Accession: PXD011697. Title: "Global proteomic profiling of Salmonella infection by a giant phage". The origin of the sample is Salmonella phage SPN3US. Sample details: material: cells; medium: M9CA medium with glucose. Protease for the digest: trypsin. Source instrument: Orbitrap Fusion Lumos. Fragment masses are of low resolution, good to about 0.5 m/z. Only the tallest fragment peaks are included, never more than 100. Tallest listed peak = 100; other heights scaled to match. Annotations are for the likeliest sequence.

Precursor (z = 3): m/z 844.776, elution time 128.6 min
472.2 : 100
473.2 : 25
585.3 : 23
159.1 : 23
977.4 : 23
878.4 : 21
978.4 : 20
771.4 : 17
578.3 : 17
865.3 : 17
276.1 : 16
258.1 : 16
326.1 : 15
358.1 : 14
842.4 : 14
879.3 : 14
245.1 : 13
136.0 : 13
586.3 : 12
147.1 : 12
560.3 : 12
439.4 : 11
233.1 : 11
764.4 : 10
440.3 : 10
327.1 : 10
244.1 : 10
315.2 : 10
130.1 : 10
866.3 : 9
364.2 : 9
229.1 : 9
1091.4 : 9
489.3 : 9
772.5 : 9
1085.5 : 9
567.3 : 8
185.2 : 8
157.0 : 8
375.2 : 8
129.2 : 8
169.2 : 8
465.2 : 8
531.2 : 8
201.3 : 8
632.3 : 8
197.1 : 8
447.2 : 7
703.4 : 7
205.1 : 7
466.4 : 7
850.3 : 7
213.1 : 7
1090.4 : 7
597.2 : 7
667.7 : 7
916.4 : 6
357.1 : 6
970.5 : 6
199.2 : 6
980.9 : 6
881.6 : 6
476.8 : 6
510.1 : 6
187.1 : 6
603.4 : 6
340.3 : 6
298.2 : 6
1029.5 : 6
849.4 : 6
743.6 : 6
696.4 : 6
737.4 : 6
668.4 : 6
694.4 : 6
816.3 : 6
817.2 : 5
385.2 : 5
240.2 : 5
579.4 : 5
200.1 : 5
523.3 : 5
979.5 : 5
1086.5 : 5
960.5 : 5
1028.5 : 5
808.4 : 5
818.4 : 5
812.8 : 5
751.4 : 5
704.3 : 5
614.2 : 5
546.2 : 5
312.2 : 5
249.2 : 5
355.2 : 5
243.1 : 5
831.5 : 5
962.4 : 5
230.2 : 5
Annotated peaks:
147.1	y1 +K
276.1	y2 +E
375.2	y3 +V
472.2	y4 +P
585.3	y5 +L
771.4	y6 +W
842.4	y7 +A
970.5	y8 +Q
1085.5	y9 +D
364.2	b3 +[Acetyl]-AIH
465.2	b4 +T
233.1	b4 2+
578.3	b5 +L
764.4	b6 +W
878.4	b7 +N
977.4	b8 +V
489.3	b8 2+
603.4	b10 2+ +LD
130.1	y1-NH3
258.1	y2-H2O
357.1	y3-H2O
358.1	y3-NH3
567.3	y5-H2O
447.2	b4-H2O
560.3	b5-H2O
960.5	b8-NH3
159.1	immonium W
473.2	y4 iso1
579.4	b5 iso1
772.5	y6 iso1
879.3	b7 iso1
1086.5	y9 iso1
Proposed sequence: [Acetyl]-AIHTLWNVLDELDQAWLPVEK
Confidence: more likely than not, 80%
Observed mass: 2531.306 Da